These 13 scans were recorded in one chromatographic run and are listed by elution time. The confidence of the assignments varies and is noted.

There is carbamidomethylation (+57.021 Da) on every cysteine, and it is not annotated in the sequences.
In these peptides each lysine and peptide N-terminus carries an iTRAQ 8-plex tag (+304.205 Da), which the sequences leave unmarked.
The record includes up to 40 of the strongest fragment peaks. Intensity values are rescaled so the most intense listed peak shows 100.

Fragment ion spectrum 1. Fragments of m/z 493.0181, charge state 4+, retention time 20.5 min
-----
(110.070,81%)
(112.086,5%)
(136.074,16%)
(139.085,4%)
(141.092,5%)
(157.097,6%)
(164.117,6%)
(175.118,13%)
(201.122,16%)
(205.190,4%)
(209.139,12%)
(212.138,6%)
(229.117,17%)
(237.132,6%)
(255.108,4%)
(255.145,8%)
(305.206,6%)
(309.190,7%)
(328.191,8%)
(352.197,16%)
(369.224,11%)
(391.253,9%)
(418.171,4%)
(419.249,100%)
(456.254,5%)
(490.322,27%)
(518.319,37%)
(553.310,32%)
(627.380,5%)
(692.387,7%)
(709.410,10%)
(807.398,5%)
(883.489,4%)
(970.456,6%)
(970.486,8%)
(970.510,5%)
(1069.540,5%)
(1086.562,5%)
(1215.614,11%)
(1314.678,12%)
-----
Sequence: NVHVEVYDRPSPPR, secure, 99%
Monoisotopic mass: 1968.0484 Da | Source protein: Titin (TTN, A0ABI8A553) | Order not shown by the fragments: V6-D8
Peak labels:
-----
(110.070,81%) <imm(H)>
(112.086,5%) <imm(R-NH3)>
(136.074,16%) <imm(Y)>
(139.085,4%) <unassigned>
(141.092,5%) <unassigned>
(157.097,6%) <unassigned>
(164.117,6%) <unassigned>
(175.118,13%) <y1>
(201.122,16%) <internal VE-CO>
(205.190,4%) <unassigned>
(209.139,12%) <internal VH-CO>
(212.138,6%) <unassigned>
(229.117,17%) <internal VE>
(237.132,6%) <internal VH>
(255.108,4%) <unassigned>
(255.145,8%) <y2-NH3>
(305.206,6%) <unassigned>
(309.190,7%) <unassigned>
(328.191,8%) <b3++>
(352.197,16%) <y3-NH3>
(369.224,11%) <y3>
(391.253,9%) <a1>
(418.171,4%) <unassigned>
(419.249,100%) <b1>
(456.254,5%) <y4>
(490.322,27%) <a2>
(518.319,37%) <b2>
(553.310,32%) <y5>
(627.380,5%) <a3>
(692.387,7%) <y6-NH3>
(709.410,10%) <y6>
(807.398,5%) <y7-NH3>
(883.489,4%) <b5>
(970.456,6%) <unassigned>
(970.486,8%) <y8-NH3>
(970.510,5%) <unassigned>
(1069.540,5%) <y9-NH3>
(1086.562,5%) <y9>
(1215.614,11%) <y10>
(1314.678,12%) <y11>
-----

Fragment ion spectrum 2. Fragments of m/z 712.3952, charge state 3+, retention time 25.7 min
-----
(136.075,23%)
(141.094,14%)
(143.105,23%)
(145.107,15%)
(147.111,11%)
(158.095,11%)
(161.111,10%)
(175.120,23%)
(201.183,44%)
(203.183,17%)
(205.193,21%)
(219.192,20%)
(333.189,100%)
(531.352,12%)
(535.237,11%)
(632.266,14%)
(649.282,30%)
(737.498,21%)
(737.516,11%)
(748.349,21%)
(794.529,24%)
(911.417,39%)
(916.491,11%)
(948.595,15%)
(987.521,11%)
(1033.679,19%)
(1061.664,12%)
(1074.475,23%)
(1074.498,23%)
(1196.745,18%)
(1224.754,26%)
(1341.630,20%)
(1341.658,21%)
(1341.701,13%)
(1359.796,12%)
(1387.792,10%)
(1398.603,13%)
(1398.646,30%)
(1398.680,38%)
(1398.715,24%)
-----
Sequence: KGPGLYYVNSDGTR, secure, 99%
Monoisotopic mass: 2134.1632 Da | Source protein: Proteasome subunit beta (PSMB8, A0A2D0UUN5) | Order not shown by the fragments: P3-G4, S10-D11, G12-T13
Peak labels:
-----
(136.075,23%) <imm(Y)>
(141.094,14%) <unassigned>
(143.105,23%) <unassigned>
(145.107,15%) <unassigned>
(147.111,11%) <unassigned>
(158.095,11%) <y1-NH3>
(161.111,10%) <unassigned>
(175.120,23%) <y1>
(201.183,44%) <unassigned>
(203.183,17%) <unassigned>
(205.193,21%) <unassigned>
(219.192,20%) <unassigned>
(333.189,100%) <y3>
(531.352,12%) <b5++>
(535.237,11%) <y5>
(632.266,14%) <y6-NH3>
(649.282,30%) <y6>
(737.498,21%) <unassigned>
(737.516,11%) <b1>
(748.349,21%) <y7>
(794.529,24%) <b2>
(911.417,39%) <y8>
(916.491,11%) <unassigned>
(948.595,15%) <b4>
(987.521,11%) <unassigned>
(1033.679,19%) <unassigned>
(1061.664,12%) <unassigned>
(1074.475,23%) <y9>
(1074.498,23%) <unassigned>
(1196.745,18%) <unassigned>
(1224.754,26%) <b6>
(1341.630,20%) <y12>
(1341.658,21%) <unassigned>
(1341.701,13%) <unassigned>
(1359.796,12%) <unassigned>
(1387.792,10%) <b7>
(1398.603,13%) <unassigned>
(1398.646,30%) <unassigned>
(1398.680,38%) <y13>
(1398.715,24%) <unassigned>
-----

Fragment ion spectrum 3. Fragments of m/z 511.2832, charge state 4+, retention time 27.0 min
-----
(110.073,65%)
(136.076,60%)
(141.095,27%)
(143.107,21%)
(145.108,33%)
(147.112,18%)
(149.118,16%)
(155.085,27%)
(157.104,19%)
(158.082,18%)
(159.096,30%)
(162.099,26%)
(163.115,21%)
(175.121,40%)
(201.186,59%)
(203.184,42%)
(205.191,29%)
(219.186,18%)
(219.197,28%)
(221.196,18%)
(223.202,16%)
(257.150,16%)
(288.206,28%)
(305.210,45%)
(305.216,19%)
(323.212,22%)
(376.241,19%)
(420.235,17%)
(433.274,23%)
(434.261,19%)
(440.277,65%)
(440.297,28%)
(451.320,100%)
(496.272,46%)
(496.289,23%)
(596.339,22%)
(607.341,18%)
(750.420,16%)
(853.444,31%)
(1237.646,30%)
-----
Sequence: QASTLIDRPAPHFER, uncertain, 60% / AYGPGIEPTGNMVK, outside chance, 5%
The fragments do not clearly separate these candidates.
Peak labels under the best match:
-----
(110.073,65%) <imm(H)>
(136.076,60%) <unassigned>
(141.095,27%) <unassigned>
(143.107,21%) <unassigned>
(145.108,33%) <unassigned>
(147.112,18%) <unassigned>
(149.118,16%) <unassigned>
(155.085,27%) <unassigned>
(157.104,19%) <unassigned>
(158.082,18%) <unassigned>
(159.096,30%) <unassigned>
(162.099,26%) <unassigned>
(163.115,21%) <unassigned>
(175.121,40%) <y1>
(201.186,59%) <unassigned>
(203.184,42%) <unassigned>
(205.191,29%) <unassigned>
(219.186,18%) <unassigned>
(219.197,28%) <unassigned>
(221.196,18%) <unassigned>
(223.202,16%) <unassigned>
(257.150,16%) <unassigned>
(288.206,28%) <unassigned>
(305.210,45%) <unassigned>
(305.216,19%) <unassigned>
(323.212,22%) <unassigned>
(376.241,19%) <unassigned>
(420.235,17%) <unassigned>
(433.274,23%) <b1>
(434.261,19%) <unassigned>
(440.277,65%) <unassigned>
(440.297,28%) <unassigned>
(451.320,100%) <unassigned>
(496.272,46%) <y8-H2O++>
(496.289,23%) <unassigned>
(596.339,22%) <unassigned>
(607.341,18%) <unassigned>
(750.420,16%) <unassigned>
(853.444,31%) <y7>
(1237.646,30%) <y10>
-----

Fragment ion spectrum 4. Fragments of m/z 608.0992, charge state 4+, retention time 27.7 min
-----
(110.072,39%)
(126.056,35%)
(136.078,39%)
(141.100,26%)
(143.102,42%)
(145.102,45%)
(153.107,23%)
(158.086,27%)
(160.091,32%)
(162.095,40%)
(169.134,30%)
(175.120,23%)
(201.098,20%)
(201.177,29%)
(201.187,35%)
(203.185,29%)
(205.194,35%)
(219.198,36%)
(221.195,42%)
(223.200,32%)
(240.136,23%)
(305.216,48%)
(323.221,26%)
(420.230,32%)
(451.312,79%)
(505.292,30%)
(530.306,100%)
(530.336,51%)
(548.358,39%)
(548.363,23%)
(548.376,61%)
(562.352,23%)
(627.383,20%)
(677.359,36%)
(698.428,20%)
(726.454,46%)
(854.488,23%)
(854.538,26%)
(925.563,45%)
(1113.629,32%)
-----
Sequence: PAGPVQAVPPPPPAATEPK, probable, 90%
Monoisotopic mass: 2428.3940 Da | Source protein: Splicing factor 3a subunit 1 (SF3A1, A0ABI7YLY1) | Order not shown by the fragments: P1-G3, Q6-A7, V8-E17, P18-K19
Peak labels:
-----
(110.072,39%) <unassigned>
(126.056,35%) <unassigned>
(136.078,39%) <unassigned>
(141.100,26%) <unassigned>
(143.102,42%) <unassigned>
(145.102,45%) <unassigned>
(153.107,23%) <unassigned>
(158.086,27%) <unassigned>
(160.091,32%) <unassigned>
(162.095,40%) <unassigned>
(169.134,30%) <unassigned>
(175.120,23%) <unassigned>
(201.098,20%) <unassigned>
(201.177,29%) <unassigned>
(201.187,35%) <unassigned>
(203.185,29%) <unassigned>
(205.194,35%) <unassigned>
(219.198,36%) <unassigned>
(221.195,42%) <unassigned>
(223.200,32%) <unassigned>
(240.136,23%) <unassigned>
(305.216,48%) <intact tag>
(323.221,26%) <unassigned>
(420.230,32%) <unassigned>
(451.312,79%) <unassigned>
(505.292,30%) <unassigned>
(530.306,100%) <unassigned>
(530.336,51%) <b3>
(548.358,39%) <unassigned>
(548.363,23%) <unassigned>
(548.376,61%) <y2>
(562.352,23%) <unassigned>
(627.383,20%) <b4>
(677.359,36%) <unassigned>
(698.428,20%) <unassigned>
(726.454,46%) <b5>
(854.488,23%) <unassigned>
(854.538,26%) <unassigned>
(925.563,45%) <b7>
(1113.629,32%) <unassigned>
-----

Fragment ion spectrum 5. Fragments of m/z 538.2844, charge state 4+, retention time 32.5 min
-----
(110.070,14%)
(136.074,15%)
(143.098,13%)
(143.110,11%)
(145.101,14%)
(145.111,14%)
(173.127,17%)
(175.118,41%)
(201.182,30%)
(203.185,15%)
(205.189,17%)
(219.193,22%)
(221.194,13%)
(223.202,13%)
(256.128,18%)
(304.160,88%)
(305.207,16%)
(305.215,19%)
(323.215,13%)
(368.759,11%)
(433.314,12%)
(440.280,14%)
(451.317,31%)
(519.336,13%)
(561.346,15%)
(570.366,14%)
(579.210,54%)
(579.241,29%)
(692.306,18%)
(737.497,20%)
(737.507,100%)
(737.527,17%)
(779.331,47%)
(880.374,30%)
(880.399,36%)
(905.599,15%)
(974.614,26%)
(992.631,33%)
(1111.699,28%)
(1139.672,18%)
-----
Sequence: KPASFMTSICDER, secure, 99%
Monoisotopic mass: 2149.1121 Da | Source protein: ATP-citrate synthase (ACLY, A0ABI8A244) | Order not shown by the fragments: P2-A3, F5-M6, C10-D11
Peak labels:
-----
(110.070,14%) <unassigned>
(136.074,15%) <unassigned>
(143.098,13%) <unassigned>
(143.110,11%) <unassigned>
(145.101,14%) <unassigned>
(145.111,14%) <unassigned>
(173.127,17%) <unassigned>
(175.118,41%) <y1>
(201.182,30%) <unassigned>
(203.185,15%) <unassigned>
(205.189,17%) <unassigned>
(219.193,22%) <unassigned>
(221.194,13%) <unassigned>
(223.202,13%) <unassigned>
(256.128,18%) <internal PAS>
(304.160,88%) <y2>
(305.207,16%) <unassigned>
(305.215,19%) <unassigned>
(323.215,13%) <unassigned>
(368.759,11%) <unassigned>
(433.314,12%) <unassigned>
(440.280,14%) <unassigned>
(451.317,31%) <unassigned>
(519.336,13%) <unassigned>
(561.346,15%) <b5-H2O++>
(570.366,14%) <unassigned>
(579.210,54%) <y4>
(579.241,29%) <unassigned>
(692.306,18%) <y5>
(737.497,20%) <unassigned>
(737.507,100%) <b1>
(737.527,17%) <unassigned>
(779.331,47%) <y6>
(880.374,30%) <y7>
(880.399,36%) <unassigned>
(905.599,15%) <b3>
(974.614,26%) <b4-H2O>
(992.631,33%) <b4>
(1111.699,28%) <unassigned>
(1139.672,18%) <unassigned>
-----

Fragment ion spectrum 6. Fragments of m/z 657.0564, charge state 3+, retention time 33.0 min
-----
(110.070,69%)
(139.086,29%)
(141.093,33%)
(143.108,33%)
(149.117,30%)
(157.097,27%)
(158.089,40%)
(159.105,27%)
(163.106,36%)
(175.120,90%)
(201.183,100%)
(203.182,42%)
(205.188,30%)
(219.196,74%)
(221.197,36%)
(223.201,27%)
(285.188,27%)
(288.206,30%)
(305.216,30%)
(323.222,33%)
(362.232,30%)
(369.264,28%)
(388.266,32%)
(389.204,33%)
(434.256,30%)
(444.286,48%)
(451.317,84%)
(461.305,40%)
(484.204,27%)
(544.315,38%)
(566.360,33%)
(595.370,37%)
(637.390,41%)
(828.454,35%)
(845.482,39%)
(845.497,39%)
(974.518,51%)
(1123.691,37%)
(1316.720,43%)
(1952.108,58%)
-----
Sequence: RPTADELLDRPLLR, probable, 90%
Monoisotopic mass: 1968.1423 Da | Source protein: non-specific serine/threonine protein kinase (NEK9, A0ABI7YDG2) | Order not shown by the fragments: P2-D5, L8-L12
Peak labels:
-----
(110.070,69%) <unassigned>
(139.086,29%) <unassigned>
(141.093,33%) <unassigned>
(143.108,33%) <unassigned>
(149.117,30%) <unassigned>
(157.097,27%) <unassigned>
(158.089,40%) <unassigned>
(159.105,27%) <unassigned>
(163.106,36%) <unassigned>
(175.120,90%) <y1>
(201.183,100%) <unassigned>
(203.182,42%) <unassigned>
(205.188,30%) <unassigned>
(219.196,74%) <unassigned>
(221.197,36%) <unassigned>
(223.201,27%) <unassigned>
(285.188,27%) <unassigned>
(288.206,30%) <y2>
(305.216,30%) <intact tag>
(323.222,33%) <unassigned>
(362.232,30%) <unassigned>
(369.264,28%) <unassigned>
(388.266,32%) <unassigned>
(389.204,33%) <unassigned>
(434.256,30%) <unassigned>
(444.286,48%) <unassigned>
(451.317,84%) <unassigned>
(461.305,40%) <b1>
(484.204,27%) <unassigned>
(544.315,38%) <b7++>
(566.360,33%) <unassigned>
(595.370,37%) <unassigned>
(637.390,41%) <unassigned>
(828.454,35%) <b5-NH3>
(845.482,39%) <b5>
(845.497,39%) <unassigned>
(974.518,51%) <b6>
(1123.691,37%) <unassigned>
(1316.720,43%) <unassigned>
(1952.108,58%) <unassigned>
-----

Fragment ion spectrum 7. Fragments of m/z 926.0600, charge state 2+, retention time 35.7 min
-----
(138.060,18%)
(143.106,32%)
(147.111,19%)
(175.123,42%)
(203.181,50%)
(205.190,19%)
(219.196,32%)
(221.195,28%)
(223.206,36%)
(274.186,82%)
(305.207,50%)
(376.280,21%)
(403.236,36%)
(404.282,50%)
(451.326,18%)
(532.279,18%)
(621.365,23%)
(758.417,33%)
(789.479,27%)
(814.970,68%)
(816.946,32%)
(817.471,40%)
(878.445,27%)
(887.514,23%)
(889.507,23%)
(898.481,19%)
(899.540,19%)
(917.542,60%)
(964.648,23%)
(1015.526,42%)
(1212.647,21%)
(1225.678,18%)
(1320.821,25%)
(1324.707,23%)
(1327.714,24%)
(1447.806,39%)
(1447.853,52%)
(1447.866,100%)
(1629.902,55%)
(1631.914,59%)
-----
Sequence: VKQELLEEVR, secure, 99%
Monoisotopic mass: 1850.1087 Da | Source protein: WH1 domain-containing protein (VASP, A0ABI8AJN7) | Order not shown by the fragments: E4-L6
Peak labels:
-----
(138.060,18%) <unassigned>
(143.106,32%) <unassigned>
(147.111,19%) <unassigned>
(175.123,42%) <y1>
(203.181,50%) <unassigned>
(205.190,19%) <unassigned>
(219.196,32%) <unassigned>
(221.195,28%) <unassigned>
(223.206,36%) <unassigned>
(274.186,82%) <y2>
(305.207,50%) <unassigned>
(376.280,21%) <a1>
(403.236,36%) <y3>
(404.282,50%) <b1>
(451.326,18%) <unassigned>
(532.279,18%) <y4>
(621.365,23%) <unassigned>
(758.417,33%) <unassigned>
(789.479,27%) <b8++>
(814.970,68%) <unassigned>
(816.946,32%) <unassigned>
(817.471,40%) <unassigned>
(878.445,27%) <unassigned>
(887.514,23%) <unassigned>
(889.507,23%) <unassigned>
(898.481,19%) <unassigned>
(899.540,19%) <unassigned>
(917.542,60%) <precursor-NH3++>
(964.648,23%) <b3>
(1015.526,42%) <y8>
(1212.647,21%) <unassigned>
(1225.678,18%) <unassigned>
(1320.821,25%) <unassigned>
(1324.707,23%) <unassigned>
(1327.714,24%) <unassigned>
(1447.806,39%) <unassigned>
(1447.853,52%) <y9>
(1447.866,100%) <unassigned>
(1629.902,55%) <unassigned>
(1631.914,59%) <unassigned>
-----

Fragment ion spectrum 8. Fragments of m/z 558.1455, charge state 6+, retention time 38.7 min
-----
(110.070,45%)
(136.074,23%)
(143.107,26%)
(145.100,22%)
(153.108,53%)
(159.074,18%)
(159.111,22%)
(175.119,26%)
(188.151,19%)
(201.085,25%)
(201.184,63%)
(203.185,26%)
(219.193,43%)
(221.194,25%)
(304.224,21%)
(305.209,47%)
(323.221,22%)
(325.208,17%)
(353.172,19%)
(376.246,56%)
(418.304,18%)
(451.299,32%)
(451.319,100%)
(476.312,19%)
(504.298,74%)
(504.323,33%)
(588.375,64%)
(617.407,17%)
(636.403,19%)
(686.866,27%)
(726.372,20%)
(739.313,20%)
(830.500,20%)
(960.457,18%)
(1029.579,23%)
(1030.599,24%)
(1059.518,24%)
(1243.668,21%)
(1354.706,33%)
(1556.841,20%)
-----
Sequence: AQIQQFHSQIAAQTSASVLAEELHK, probable, 90%
Monoisotopic mass: 3342.8146 Da | Source protein: Ribosome receptor lysine/proline rich domain-containing protein (KTN1, A0ABI7YP03) | Order not shown by the fragments: I3-Q9, I10-A11, A12-L19, A20-E21, E22-L23
Peak labels:
-----
(110.070,45%) <imm(H)>
(136.074,23%) <unassigned>
(143.107,26%) <unassigned>
(145.100,22%) <unassigned>
(153.108,53%) <unassigned>
(159.074,18%) <unassigned>
(159.111,22%) <unassigned>
(175.119,26%) <unassigned>
(188.151,19%) <unassigned>
(201.085,25%) <unassigned>
(201.184,63%) <unassigned>
(203.185,26%) <unassigned>
(219.193,43%) <unassigned>
(221.194,25%) <unassigned>
(304.224,21%) <unassigned>
(305.209,47%) <intact tag>
(323.221,22%) <unassigned>
(325.208,17%) <unassigned>
(353.172,19%) <unassigned>
(376.246,56%) <b1>
(418.304,18%) <unassigned>
(451.299,32%) <unassigned>
(451.319,100%) <y1>
(476.312,19%) <a2>
(504.298,74%) <b2>
(504.323,33%) <unassigned>
(588.375,64%) <y2>
(617.407,17%) <unassigned>
(636.403,19%) <unassigned>
(686.866,27%) <b9++>
(726.372,20%) <unassigned>
(739.313,20%) <unassigned>
(830.500,20%) <y4>
(960.457,18%) <unassigned>
(1029.579,23%) <unassigned>
(1030.599,24%) <y6>
(1059.518,24%) <unassigned>
(1243.668,21%) <unassigned>
(1354.706,33%) <b9-H2O>
(1556.841,20%) <b11>
-----

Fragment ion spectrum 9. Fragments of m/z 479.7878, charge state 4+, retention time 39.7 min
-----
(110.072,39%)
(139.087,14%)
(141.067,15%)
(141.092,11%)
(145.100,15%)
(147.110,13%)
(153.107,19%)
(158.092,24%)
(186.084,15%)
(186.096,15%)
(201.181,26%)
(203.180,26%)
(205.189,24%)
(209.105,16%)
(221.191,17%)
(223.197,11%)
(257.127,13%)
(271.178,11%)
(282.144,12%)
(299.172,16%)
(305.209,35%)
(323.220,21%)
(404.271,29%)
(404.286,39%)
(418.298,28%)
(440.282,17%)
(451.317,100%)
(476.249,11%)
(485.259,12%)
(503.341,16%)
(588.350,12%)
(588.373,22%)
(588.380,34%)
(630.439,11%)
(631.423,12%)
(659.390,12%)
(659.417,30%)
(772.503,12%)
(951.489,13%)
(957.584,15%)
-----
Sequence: REFMTVLANVK, uncertain, 60%
Peak labels:
-----
(110.072,39%) <unassigned>
(139.087,14%) <unassigned>
(141.067,15%) <unassigned>
(141.092,11%) <unassigned>
(145.100,15%) <unassigned>
(147.110,13%) <unassigned>
(153.107,19%) <unassigned>
(158.092,24%) <unassigned>
(186.084,15%) <unassigned>
(186.096,15%) <unassigned>
(201.181,26%) <unassigned>
(203.180,26%) <unassigned>
(205.189,24%) <unassigned>
(209.105,16%) <unassigned>
(221.191,17%) <unassigned>
(223.197,11%) <unassigned>
(257.127,13%) <unassigned>
(271.178,11%) <unassigned>
(282.144,12%) <unassigned>
(299.172,16%) <unassigned>
(305.209,35%) <unassigned>
(323.220,21%) <unassigned>
(404.271,29%) <unassigned>
(404.286,39%) <unassigned>
(418.298,28%) <unassigned>
(440.282,17%) <unassigned>
(451.317,100%) <y1>
(476.249,11%) <b5-H2O++>
(485.259,12%) <b5++>
(503.341,16%) <unassigned>
(588.350,12%) <unassigned>
(588.373,22%) <unassigned>
(588.380,34%) <unassigned>
(630.439,11%) <unassigned>
(631.423,12%) <unassigned>
(659.390,12%) <unassigned>
(659.417,30%) <unassigned>
(772.503,12%) <unassigned>
(951.489,13%) <b5-H2O>
(957.584,15%) <unassigned>
-----

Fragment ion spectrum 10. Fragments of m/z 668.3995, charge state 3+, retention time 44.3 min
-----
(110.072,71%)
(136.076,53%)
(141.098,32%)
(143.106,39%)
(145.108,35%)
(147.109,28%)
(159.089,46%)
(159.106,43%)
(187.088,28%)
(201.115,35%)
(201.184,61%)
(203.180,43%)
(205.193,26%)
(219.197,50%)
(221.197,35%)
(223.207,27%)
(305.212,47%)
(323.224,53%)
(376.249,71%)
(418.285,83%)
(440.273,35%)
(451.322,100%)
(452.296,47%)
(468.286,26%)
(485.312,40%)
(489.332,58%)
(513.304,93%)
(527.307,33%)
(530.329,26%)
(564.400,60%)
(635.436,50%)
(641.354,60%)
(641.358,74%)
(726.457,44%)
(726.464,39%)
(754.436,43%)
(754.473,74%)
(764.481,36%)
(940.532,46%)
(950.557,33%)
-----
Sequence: AHQLWLSVEALK, secure, 99%
Monoisotopic mass: 2002.1825 Da | Source protein: MICOS complex subunit MIC60 (IMMT, A0ABI7VZU1) | Order not shown by the fragments: L4-W5, S7-V8
Peak labels:
-----
(110.072,71%) <imm(H)>
(136.076,53%) <unassigned>
(141.098,32%) <unassigned>
(143.106,39%) <unassigned>
(145.108,35%) <unassigned>
(147.109,28%) <unassigned>
(159.089,46%) <unassigned>
(159.106,43%) <unassigned>
(187.088,28%) <unassigned>
(201.115,35%) <unassigned>
(201.184,61%) <unassigned>
(203.180,43%) <unassigned>
(205.193,26%) <unassigned>
(219.197,50%) <unassigned>
(221.197,35%) <unassigned>
(223.207,27%) <unassigned>
(305.212,47%) <intact tag>
(323.224,53%) <unassigned>
(376.249,71%) <b1>
(418.285,83%) <unassigned>
(440.273,35%) <unassigned>
(451.322,100%) <y1>
(452.296,47%) <unassigned>
(468.286,26%) <unassigned>
(485.312,40%) <a2>
(489.332,58%) <unassigned>
(513.304,93%) <b2>
(527.307,33%) <b6++>
(530.329,26%) <unassigned>
(564.400,60%) <y2>
(635.436,50%) <y3>
(641.354,60%) <unassigned>
(641.358,74%) <b3>
(726.457,44%) <unassigned>
(726.464,39%) <unassigned>
(754.436,43%) <unassigned>
(754.473,74%) <unassigned>
(764.481,36%) <y4>
(940.532,46%) <b5>
(950.557,33%) <unassigned>
-----

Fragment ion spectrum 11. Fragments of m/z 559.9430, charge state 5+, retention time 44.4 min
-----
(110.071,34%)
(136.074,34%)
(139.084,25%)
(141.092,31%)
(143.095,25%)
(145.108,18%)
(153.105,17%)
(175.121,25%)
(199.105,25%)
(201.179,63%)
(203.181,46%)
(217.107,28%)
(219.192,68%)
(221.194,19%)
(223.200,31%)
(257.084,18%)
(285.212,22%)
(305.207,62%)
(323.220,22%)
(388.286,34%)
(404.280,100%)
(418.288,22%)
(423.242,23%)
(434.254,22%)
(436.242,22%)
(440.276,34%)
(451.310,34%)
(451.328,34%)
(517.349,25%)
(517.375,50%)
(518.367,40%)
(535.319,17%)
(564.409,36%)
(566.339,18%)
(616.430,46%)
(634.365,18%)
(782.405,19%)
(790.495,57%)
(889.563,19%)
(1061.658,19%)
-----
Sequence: VLVVSSIVAGESQKPELK, probable, 90%
Monoisotopic mass: 2794.6936 Da | Source protein: Fragile X messenger ribonucleoprotein 1 (FMR1, A0ABI7WGL7) | Order not shown by the fragments: L2-V3, V4-S6, I7-K14, P15-K18
Peak labels:
-----
(110.071,34%) <unassigned>
(136.074,34%) <unassigned>
(139.084,25%) <unassigned>
(141.092,31%) <unassigned>
(143.095,25%) <unassigned>
(145.108,18%) <unassigned>
(153.105,17%) <unassigned>
(175.121,25%) <unassigned>
(199.105,25%) <unassigned>
(201.179,63%) <unassigned>
(203.181,46%) <unassigned>
(217.107,28%) <unassigned>
(219.192,68%) <unassigned>
(221.194,19%) <unassigned>
(223.200,31%) <unassigned>
(257.084,18%) <unassigned>
(285.212,22%) <unassigned>
(305.207,62%) <unassigned>
(323.220,22%) <unassigned>
(388.286,34%) <unassigned>
(404.280,100%) <b1>
(418.288,22%) <unassigned>
(423.242,23%) <unassigned>
(434.254,22%) <unassigned>
(436.242,22%) <unassigned>
(440.276,34%) <unassigned>
(451.310,34%) <unassigned>
(451.328,34%) <unassigned>
(517.349,25%) <unassigned>
(517.375,50%) <unassigned>
(518.367,40%) <unassigned>
(535.319,17%) <unassigned>
(564.409,36%) <unassigned>
(566.339,18%) <unassigned>
(616.430,46%) <b3>
(634.365,18%) <unassigned>
(782.405,19%) <unassigned>
(790.495,57%) <y4>
(889.563,19%) <b6>
(1061.658,19%) <unassigned>
-----

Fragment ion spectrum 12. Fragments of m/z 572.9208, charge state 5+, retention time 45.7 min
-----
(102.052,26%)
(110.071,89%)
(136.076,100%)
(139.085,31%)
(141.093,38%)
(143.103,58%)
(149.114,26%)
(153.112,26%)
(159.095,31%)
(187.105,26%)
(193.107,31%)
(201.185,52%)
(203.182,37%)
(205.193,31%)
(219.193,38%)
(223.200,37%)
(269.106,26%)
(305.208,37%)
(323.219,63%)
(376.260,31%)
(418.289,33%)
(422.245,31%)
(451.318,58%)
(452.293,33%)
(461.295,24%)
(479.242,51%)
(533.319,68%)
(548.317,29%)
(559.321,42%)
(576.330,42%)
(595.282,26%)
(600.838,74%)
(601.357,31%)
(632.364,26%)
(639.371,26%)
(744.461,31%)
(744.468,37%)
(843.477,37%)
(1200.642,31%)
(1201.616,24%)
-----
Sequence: RDPVALEDVYPIHMILENK, uncertain, 60%
Peak labels:
-----
(102.052,26%) <unassigned>
(110.071,89%) <imm(H)>
(136.076,100%) <imm(Y)>
(139.085,31%) <unassigned>
(141.093,38%) <unassigned>
(143.103,58%) <unassigned>
(149.114,26%) <unassigned>
(153.112,26%) <unassigned>
(159.095,31%) <unassigned>
(187.105,26%) <unassigned>
(193.107,31%) <unassigned>
(201.185,52%) <unassigned>
(203.182,37%) <unassigned>
(205.193,31%) <unassigned>
(219.193,38%) <unassigned>
(223.200,37%) <unassigned>
(269.106,26%) <unassigned>
(305.208,37%) <intact tag>
(323.219,63%) <unassigned>
(376.260,31%) <unassigned>
(418.289,33%) <unassigned>
(422.245,31%) <b5++>
(451.318,58%) <y1>
(452.293,33%) <unassigned>
(461.295,24%) <unassigned>
(479.242,51%) <internal PIHM>
(533.319,68%) <unassigned>
(548.317,29%) <unassigned>
(559.321,42%) <b2-NH3>
(576.330,42%) <b2>
(595.282,26%) <unassigned>
(600.838,74%) <b8++>
(601.357,31%) <unassigned>
(632.364,26%) <unassigned>
(639.371,26%) <unassigned>
(744.461,31%) <unassigned>
(744.468,37%) <unassigned>
(843.477,37%) <b5>
(1200.642,31%) <b8>
(1201.616,24%) <unassigned>
-----

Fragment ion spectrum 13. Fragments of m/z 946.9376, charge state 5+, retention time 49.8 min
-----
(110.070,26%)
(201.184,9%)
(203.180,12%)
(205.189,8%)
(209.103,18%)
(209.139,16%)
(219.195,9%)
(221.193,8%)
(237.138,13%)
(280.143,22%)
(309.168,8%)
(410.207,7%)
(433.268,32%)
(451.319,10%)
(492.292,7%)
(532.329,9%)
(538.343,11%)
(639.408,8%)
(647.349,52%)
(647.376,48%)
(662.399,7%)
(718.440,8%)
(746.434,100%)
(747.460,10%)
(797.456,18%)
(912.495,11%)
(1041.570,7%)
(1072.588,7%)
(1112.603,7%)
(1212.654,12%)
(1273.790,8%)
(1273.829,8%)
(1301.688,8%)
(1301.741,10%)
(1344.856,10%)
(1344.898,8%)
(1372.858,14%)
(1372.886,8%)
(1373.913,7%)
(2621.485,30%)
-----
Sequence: QVDVPTQTGAFGILAAHVPTLQVLRPGLVVVHAEDGTTSK, probable, 90%
Monoisotopic mass: 4729.6380 Da | Source protein: ATP synthase F(1) complex subunit delta, mitochondrial (ATP5F1D, A0ABI7ZYB1) | Order not shown by the fragments: V2-D3, P5-Q7, T8-A10, F11-V18, P19-E34, G36-T37
Peak labels:
-----
(110.070,26%) <imm(H)>
(201.184,9%) <unassigned>
(203.180,12%) <unassigned>
(205.189,8%) <unassigned>
(209.103,18%) <internal AH>
(209.139,16%) <unassigned>
(219.195,9%) <unassigned>
(221.193,8%) <unassigned>
(237.138,13%) <unassigned>
(280.143,22%) <unassigned>
(309.168,8%) <unassigned>
(410.207,7%) <unassigned>
(433.268,32%) <b1>
(451.319,10%) <y1>
(492.292,7%) <unassigned>
(532.329,9%) <unassigned>
(538.343,11%) <y2>
(639.408,8%) <y3>
(647.349,52%) <unassigned>
(647.376,48%) <b3>
(662.399,7%) <unassigned>
(718.440,8%) <a4>
(746.434,100%) <b4>
(747.460,10%) <unassigned>
(797.456,18%) <y5>
(912.495,11%) <y6>
(1041.570,7%) <unassigned>
(1072.588,7%) <b7>
(1112.603,7%) <unassigned>
(1212.654,12%) <b9-H2O>
(1273.790,8%) <unassigned>
(1273.829,8%) <unassigned>
(1301.688,8%) <b10>
(1301.741,10%) <unassigned>
(1344.856,10%) <unassigned>
(1344.898,8%) <unassigned>
(1372.858,14%) <unassigned>
(1372.886,8%) <unassigned>
(1373.913,7%) <unassigned>
(2621.485,30%) <y22>
-----

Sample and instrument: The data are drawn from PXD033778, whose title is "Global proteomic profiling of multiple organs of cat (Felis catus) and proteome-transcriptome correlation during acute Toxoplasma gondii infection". Species sampled: Felis catus. Sample conditions: time: 7 days post-infection. The digesting enzyme was trypsin. What were the spectra measured on? TripleTOF 5600.